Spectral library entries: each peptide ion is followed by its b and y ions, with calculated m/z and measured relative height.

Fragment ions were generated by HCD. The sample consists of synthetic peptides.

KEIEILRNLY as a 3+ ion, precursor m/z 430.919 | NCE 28
(182.081, 99%) <y1>
(258.145, 8%) <b2>
(371.229, 16%) <b3>
(441.774, 14%) <b7^2>
(498.795, 100%) <b8^2>
(500.271, 43%) <b4>
(555.338, 46%) <b9^2>
(565.309, 42%) <y4>
(613.356, 25%) <b5>
(678.393, 62%) <y5>
(791.477, 9%) <y6>
(996.584, 21%) <b8>

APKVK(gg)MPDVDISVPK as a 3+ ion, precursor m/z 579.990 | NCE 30
(147.113, 9%) <y1>
(169.097, 12%) <b2>
(244.166, 100%) <y2>
(297.192, 10%) <b3>
(319.703, 9%) <b5^2>
(343.234, 5%) <y3>
(385.223, 17%) <b6^2>
(396.261, 13%) <b4>
(430.266, 17%) <y4>
(433.749, 5%) <b7^2>
(485.266, 78%) <y9^2>
(491.263, 16%) <b8^2>
(540.797, 10%) <b9^2>
(543.350, 21%) <y5>
(550.786, 6%) <y10^2>
(598.311, 11%) <b10^2>
(638.398, 21%) <b5>
(654.853, 5%) <b11^2>
(658.377, 47%) <y6>
(671.855, 2%) <y11^2>
(721.390, 5%) <y12^2>
(757.445, 33%) <y7>
(769.439, 57%) <b6>
(785.437, 14%) <y13^2>
(833.963, 12%) <y14^2>
(872.472, 25%) <y8>
(969.525, 63%) <y9>
(981.519, 5%) <b8>
(1080.587, 2%) <b9>
(1100.566, 6%) <y10>
(1195.614, 2%) <b10>
(1342.703, 2%) <y11>

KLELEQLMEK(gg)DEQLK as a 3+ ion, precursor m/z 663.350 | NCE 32
(147.113, 45%) <y1>
(242.186, 16%) <b2>
(260.197, 35%) <y2>
(307.181, 7%) <b5^2>
(371.229, 22%) <b3>
(388.255, 20%) <y3>
(427.753, 4%) <b7^2>
(437.735, 15%) <y6^2>
(484.313, 27%) <b4>
(502.256, 10%) <y7^2>
(517.298, 43%) <y4>
(567.777, 21%) <y8^2>
(613.356, 62%) <b5>
(624.319, 5%) <y9^2>
(632.325, 83%) <y5>
(678.863, 2%) <b10^2>
(688.348, 3%) <y10^2>
(736.377, 3%) <b11^2>
(741.414, 100%) <b6>
(800.898, 4%) <b12^2>
(809.411, 5%) <y12^2>
(854.498, 88%) <b7>
(864.927, 4%) <b13^2>
(873.933, 12%) <y13^2>
(874.463, 71%) <y6>
(921.469, 2%) <b14^2>
(930.475, 4%) <y14^2>
(1003.505, 98%) <y7>
(1114.581, 15%) <b9>
(1134.546, 67%) <y8>
(1247.630, 20%) <y9>
(1375.689, 4%) <y10>
(1504.731, 2%) <y11>

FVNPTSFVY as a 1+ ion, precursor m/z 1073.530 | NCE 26
(247.144, 9%) <b2>
(281.150, 3%) <y2>
(361.187, 36%) <b3>
(428.218, 1%) <y3>
(458.240, 4%) <b4>
(515.250, 3%) <y4>
(559.287, 16%) <b5>
(616.298, 1%) <y5>
(646.320, 55%) <b6>
(713.350, 100%) <y6>
(793.388, 65%) <b7>
(827.393, 22%) <y7>
(892.456, 58%) <b8>

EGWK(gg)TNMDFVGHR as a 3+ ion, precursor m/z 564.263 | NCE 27
(175.119, 14%) <y1>
(185.103, 5%) <y3^2>
(187.071, 2%) <b2>
(234.638, 7%) <y4^2>
(308.172, 19%) <y5^2>
(312.178, 8%) <y2>
(365.685, 8%) <y6^2>
(369.199, 100%) <y3>
(373.151, 2%) <b3>
(431.205, 7%) <y7^2>
(468.268, 66%) <y4>
(488.227, 9%) <y8^2>
(538.751, 24%) <y9^2>
(615.336, 61%) <y5>
(659.820, 34%) <y10^2>
(716.336, 5%) <b5>
(730.363, 67%) <y6>
(752.859, 9%) <y11^2>
(781.370, 8%) <y12^2>
(830.379, 6%) <b6>
(861.404, 14%) <y7>
(975.447, 7%) <y8>
(1076.447, 12%) <b8>
(1223.515, 3%) <b9>